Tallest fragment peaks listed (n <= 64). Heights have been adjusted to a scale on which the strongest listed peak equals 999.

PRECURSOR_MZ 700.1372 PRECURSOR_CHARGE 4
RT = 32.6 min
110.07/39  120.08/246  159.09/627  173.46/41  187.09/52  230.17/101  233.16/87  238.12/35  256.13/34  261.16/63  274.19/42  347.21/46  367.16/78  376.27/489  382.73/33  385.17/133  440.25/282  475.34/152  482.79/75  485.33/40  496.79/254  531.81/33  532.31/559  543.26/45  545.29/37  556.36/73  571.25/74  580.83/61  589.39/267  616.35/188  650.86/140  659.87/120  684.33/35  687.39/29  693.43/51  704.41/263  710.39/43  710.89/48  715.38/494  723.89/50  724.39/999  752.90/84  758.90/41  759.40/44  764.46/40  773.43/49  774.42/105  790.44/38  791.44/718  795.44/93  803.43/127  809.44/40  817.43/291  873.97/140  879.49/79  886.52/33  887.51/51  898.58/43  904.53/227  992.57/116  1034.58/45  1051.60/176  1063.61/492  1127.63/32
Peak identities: 376.27 = y1, 475.34 = y2, 589.39 = y3, 704.41 = y4, 791.44 = y5, 904.53 = y6, 1051.60 = y7, 485.33 = b3, 556.36 = b4, 693.43 = b5, 347.21 = b5²⁺, 764.46 = b6, 382.73 = b6²⁺, 879.49 = b7, 440.25 = b7²⁺, 992.57 = b8, 496.79 = b8²⁺, 1063.61 = b9, 532.31 = b9²⁺, 580.83 = b10²⁺, 616.35 = b11²⁺, 659.87 = b12²⁺, 724.39 = b13²⁺, 817.43 = b14²⁺, 873.97 = b15²⁺, 687.39 = y4-NH3, 773.43 = y5-H2O, 774.42 = y5-NH3, 886.52 = y6-H2O, 887.51 = y6-NH3, 1034.58 = y7-NH3, 650.86 = b12-H2O²⁺, 715.38 = b13-H2O²⁺, 233.16 = LF-CO internal, 238.12 = PAS-H2O internal, 256.13 = PAS internal, 261.16 = LF internal, 385.17 = PASE internal, 571.25 = PASEW internal, 684.33 = PASEWL internal, 110.07 = immonium H, 120.08 = immonium F, 159.09 = immonium W, 230.17 = intact tag
Putative IDs: {"(+229.16)-IAAAHADLAPASEWLFLSDNVK(+229.16)": 0.99}
Modified residues: a TMT 6/10/11-plex tag on the N-terminus and a TMT 6/10/11-plex tag on K22; Chemical formula: C123[13C]8H203N29[15N]2O36; Explained intensity: 89%; Bond coverage: 19 of 21; Protein: Enolase-phosphatase E1 (UTR4, G0S509); Residues: 173-194

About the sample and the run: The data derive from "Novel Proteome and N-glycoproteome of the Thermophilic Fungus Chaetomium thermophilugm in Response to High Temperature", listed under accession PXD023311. Taxonomy: Thermochaetoides thermophila. Sample details: strain: CGMCC 3.17990; material: mycelium; medium: CCM medium; time: 3 days growth; temperature: 30, 50 and 55 °C mixed in one TMT set; fraction: 8. Protein digestion was performed with trypsin. MS instrument: Q Exactive Plus | fragmentation: HCD.